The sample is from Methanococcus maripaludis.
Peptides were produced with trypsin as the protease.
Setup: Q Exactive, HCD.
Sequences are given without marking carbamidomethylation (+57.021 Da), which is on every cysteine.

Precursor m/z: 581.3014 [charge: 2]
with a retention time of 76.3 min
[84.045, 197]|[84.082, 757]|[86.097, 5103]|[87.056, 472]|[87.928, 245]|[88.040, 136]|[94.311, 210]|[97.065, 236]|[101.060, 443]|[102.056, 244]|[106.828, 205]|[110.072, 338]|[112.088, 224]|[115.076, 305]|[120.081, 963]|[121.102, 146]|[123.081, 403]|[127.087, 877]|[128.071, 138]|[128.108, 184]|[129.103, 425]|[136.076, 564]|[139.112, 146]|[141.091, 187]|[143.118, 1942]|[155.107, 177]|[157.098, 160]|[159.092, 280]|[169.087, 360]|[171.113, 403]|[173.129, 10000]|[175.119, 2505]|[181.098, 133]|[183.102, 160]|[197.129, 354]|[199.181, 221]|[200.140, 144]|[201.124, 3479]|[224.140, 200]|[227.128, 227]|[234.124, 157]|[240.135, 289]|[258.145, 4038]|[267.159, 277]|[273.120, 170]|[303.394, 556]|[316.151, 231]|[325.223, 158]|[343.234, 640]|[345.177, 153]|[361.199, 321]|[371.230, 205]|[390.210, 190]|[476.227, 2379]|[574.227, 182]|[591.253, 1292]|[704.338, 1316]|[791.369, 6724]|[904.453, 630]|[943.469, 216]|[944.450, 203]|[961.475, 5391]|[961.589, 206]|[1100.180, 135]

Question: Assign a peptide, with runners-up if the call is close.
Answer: SLGISIDWDR (99%)

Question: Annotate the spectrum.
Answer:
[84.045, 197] [n/a]|[84.082, 757] [n/a]|[86.097, 5103] [imm(L/I)]|[87.056, 472] [n/a]|[87.928, 245] [n/a]|[88.040, 136] [imm(D)]|[94.311, 210] [n/a]|[97.065, 236] [n/a]|[101.060, 443] [n/a]|[102.056, 244] [n/a]|[106.828, 205] [n/a]|[110.072, 338] [n/a]|[112.088, 224] [imm(R-NH3)]|[115.076, 305] [n/a]|[120.081, 963] [n/a]|[121.102, 146] [n/a]|[123.081, 403] [n/a]|[127.087, 877] [n/a]|[128.071, 138] [n/a]|[128.108, 184] [n/a]|[129.103, 425] [n/a]|[136.076, 564] [n/a]|[139.112, 146] [n/a]|[141.091, 187] [n/a]|[143.118, 1942] [int. LG-CO]|[155.107, 177] [n/a]|[157.098, 160] [n/a]|[159.092, 280] [imm(W)]|[169.087, 360] [n/a]|[171.113, 403] [int. LG]|[173.129, 10000] [a2]|[175.119, 2505] [y1]|[181.098, 133] [n/a]|[183.102, 160] [n/a]|[197.129, 354] [n/a]|[199.181, 221] [n/a]|[200.140, 144] [n/a]|[201.124, 3479] [b2]|[224.140, 200] [n/a]|[227.128, 227] [n/a]|[234.124, 157] [n/a]|[240.135, 289] [b3-H2O]|[258.145, 4038] [b3]|[267.159, 277] [n/a]|[273.120, 170] [y2-NH3]|[303.394, 556] [n/a]|[316.151, 231] [int. SID]|[325.223, 158] [n/a]|[343.234, 640] [a4]|[345.177, 153] [n/a]|[361.199, 321] [n/a]|[371.230, 205] [b4]|[390.210, 190] [n/a]|[476.227, 2379] [y3]|[574.227, 182] [y4-NH3]|[591.253, 1292] [y4]|[704.338, 1316] [y5]|[791.369, 6724] [y6]|[904.453, 630] [y7]|[943.469, 216] [y8-H2O]|[944.450, 203] [y8-NH3]|[961.475, 5391] [y8]|[961.589, 206] [n/a]|[1100.180, 135] [n/a]